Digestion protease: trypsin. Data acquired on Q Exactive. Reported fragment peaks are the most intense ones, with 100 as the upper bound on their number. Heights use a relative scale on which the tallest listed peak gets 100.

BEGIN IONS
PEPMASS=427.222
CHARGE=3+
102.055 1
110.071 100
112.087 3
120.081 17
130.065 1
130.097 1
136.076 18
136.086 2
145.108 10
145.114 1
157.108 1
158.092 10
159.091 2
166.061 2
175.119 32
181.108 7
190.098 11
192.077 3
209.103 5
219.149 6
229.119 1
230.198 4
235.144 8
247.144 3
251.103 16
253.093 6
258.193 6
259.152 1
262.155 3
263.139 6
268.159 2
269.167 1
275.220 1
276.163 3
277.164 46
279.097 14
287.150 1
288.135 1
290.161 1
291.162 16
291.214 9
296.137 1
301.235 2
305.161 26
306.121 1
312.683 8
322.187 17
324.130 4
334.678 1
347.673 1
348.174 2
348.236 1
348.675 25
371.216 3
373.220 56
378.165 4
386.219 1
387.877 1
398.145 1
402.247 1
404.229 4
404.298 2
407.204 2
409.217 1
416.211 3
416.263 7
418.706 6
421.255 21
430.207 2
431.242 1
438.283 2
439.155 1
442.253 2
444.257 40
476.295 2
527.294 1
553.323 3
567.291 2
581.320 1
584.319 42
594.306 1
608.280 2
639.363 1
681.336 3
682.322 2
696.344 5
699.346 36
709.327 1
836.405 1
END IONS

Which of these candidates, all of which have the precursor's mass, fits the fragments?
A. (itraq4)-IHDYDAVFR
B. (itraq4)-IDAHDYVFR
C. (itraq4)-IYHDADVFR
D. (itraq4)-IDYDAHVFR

Answer: B
Number of matched b and y ions: 5 for A, 15 for B, 5 for C and 6 for D.

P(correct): 99%
Assigned peaks:
110.071  immonium H
373.220  b2
584.319  y4
444.257  b3
699.346  y5
175.119  y1
305.161  y2-17
348.675  b5^2
421.255  y3
136.076  immonium Y
322.187  y2
120.081  immonium F
251.103  int DY-28
291.162  b4^2
279.097  int DY
145.108  tag ion
158.092  y1-17
235.144  int YV-28
416.263  a3
181.108  int AH-28
219.149  int VF-28
418.706  y6^2
263.139  int YV
253.093  int HD
258.193  b1
209.103  int AH
696.344  b5
378.165  int DYV
404.229  y3-17
230.198  a1
324.130  int DAH
247.144  int VF
681.336  y5-18
112.087  immonium R-17
553.323  a4
567.291  y4-17
682.322  y5-17
430.207  b6^2
581.320  b4
836.405  y6
439.155  int DAHD
157.108  y1-18